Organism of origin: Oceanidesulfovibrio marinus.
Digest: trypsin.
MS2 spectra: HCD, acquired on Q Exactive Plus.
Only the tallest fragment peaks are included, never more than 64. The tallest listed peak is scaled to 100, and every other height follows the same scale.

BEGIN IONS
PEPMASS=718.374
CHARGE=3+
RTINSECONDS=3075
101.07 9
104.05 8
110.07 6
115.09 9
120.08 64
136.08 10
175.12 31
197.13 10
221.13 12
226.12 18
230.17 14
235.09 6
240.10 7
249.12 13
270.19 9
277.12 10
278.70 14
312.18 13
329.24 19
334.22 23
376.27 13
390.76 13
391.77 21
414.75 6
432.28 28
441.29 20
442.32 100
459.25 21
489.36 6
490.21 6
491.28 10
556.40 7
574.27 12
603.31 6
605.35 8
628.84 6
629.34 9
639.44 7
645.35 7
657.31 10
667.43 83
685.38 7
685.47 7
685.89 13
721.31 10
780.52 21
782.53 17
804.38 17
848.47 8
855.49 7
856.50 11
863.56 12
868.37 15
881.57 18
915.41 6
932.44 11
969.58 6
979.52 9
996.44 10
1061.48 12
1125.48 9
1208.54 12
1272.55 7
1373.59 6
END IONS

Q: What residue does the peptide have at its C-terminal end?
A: Residue: arginine (R).

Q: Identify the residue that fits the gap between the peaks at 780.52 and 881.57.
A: The observed gap, 101.05, agrees with the residue mass of threonine (T), 101.05.

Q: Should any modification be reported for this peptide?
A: Yes; a TMT 6/10/11-plex tag on the N-terminus and oxidation on M11.

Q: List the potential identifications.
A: (+229.16)-VIPQLTFEQFM(+15.99)DFHR
ID confidence: 99%
Close rivals: -

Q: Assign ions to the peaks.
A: 101.07 (imm(Q)); 104.05 (imm(M)); 110.07 (imm(H)); 120.08 (imm(F)); 175.12 (y1); 221.13 (TF-CO internal); 226.12 (PQ internal); 230.17 (cleaved tag); 249.12 (TF internal); 277.12 (FE internal); 312.18 (y2); 329.24 (b1); 442.32 (b2); 459.25 (y3); 490.21 (y7-NH3^2); 574.27 (y4); 639.44 (a4); 657.31 (y5-CH4SO); 667.43 (b4); 721.31 (y5); 780.52 (b5); 804.38 (y6-CH4SO); 863.56 (b6-H2O); 868.37 (y6); 881.57 (b6); 932.44 (y7-CH4SO); 996.44 (y7); 1061.48 (y8-CH4SO); 1125.48 (y8); 1208.54 (y9-CH4SO); 1272.55 (y9); 1373.59 (y10)